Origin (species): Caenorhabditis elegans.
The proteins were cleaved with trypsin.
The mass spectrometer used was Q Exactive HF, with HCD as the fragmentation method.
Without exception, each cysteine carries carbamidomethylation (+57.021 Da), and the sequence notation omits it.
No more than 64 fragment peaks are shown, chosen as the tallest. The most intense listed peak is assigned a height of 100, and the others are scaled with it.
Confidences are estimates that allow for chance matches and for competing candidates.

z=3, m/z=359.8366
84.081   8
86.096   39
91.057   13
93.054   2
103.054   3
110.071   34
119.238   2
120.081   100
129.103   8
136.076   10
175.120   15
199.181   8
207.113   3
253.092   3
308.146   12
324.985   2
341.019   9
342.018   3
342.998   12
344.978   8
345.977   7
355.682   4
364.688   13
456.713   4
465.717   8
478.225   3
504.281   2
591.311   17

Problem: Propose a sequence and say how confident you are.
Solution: FSDHSSLER - high, 99%

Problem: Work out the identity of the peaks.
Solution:
y1	175.120
y4	504.281
y5	591.311
y6++	364.688
y8++	465.717
y6-H2O++	355.682
y8-H2O++	456.713
a2	207.113
int(DH)	253.092
immonium L/I	86.096
immonium H	110.071
immonium F	120.081

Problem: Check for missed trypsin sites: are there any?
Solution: Missed sites: 0.